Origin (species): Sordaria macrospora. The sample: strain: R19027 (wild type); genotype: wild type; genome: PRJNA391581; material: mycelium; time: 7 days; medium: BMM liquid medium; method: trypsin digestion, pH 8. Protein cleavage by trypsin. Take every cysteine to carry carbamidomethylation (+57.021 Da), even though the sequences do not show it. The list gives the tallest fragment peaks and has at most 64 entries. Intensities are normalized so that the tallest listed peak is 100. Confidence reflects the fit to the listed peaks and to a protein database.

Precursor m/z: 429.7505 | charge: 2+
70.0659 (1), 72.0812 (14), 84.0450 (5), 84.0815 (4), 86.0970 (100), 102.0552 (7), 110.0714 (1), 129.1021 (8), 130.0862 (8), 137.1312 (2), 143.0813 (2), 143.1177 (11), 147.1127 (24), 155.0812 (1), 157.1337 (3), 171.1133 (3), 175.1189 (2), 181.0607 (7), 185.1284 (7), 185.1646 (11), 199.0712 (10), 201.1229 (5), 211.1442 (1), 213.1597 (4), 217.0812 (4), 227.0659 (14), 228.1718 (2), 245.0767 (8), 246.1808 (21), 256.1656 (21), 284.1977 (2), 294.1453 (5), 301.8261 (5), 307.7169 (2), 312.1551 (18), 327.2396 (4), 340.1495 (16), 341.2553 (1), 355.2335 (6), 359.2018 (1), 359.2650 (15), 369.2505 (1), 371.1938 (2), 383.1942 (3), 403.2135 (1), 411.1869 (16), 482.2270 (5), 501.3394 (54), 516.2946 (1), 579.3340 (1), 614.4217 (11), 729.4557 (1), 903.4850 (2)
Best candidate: EDIAALVK
Certainty: high, 99%
Modified residues: none
Precursor mass error: +0.7 ppm
Bond coverage: 6 of 7
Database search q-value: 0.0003
Protein match: Uncharacterized protein (SMACR_06851, A0A8S8ZPC3)
Protein positions: 151-158
Organism: Sordaria macrospora
Residues the ladder does not order: none
Assignments: 72.08 (immonium V), 84.05 (immonium E-H2O), 84.08 (immonium K-NH3), 86.10 (immonium L/I), 102.06 (a1), 129.10 (y1-H2O), 130.09 (y1-NH3), 143.08 (int AA), 147.11 (y1), 157.13 (int IA-CO), 185.13 (int IA), 185.16 (int LV-CO), 213.16 (int LV), 217.08 (a2), 227.07 (b2-H2O), 228.17 (y2-H2O), 245.08 (b2), 246.18 (y2), 256.17 (int IAA), 284.20 (int ALV), 307.72 (y6++), 340.15 (b3-H2O), 341.26 (y3-H2O), 355.23 (int AALV), 359.27 (y3), 369.25 (int IAAL), 371.19 (int DIAA), 411.19 (b4-H2O), 482.23 (b5-H2O), 501.34 (y5), 614.42 (y6), 729.46 (y7)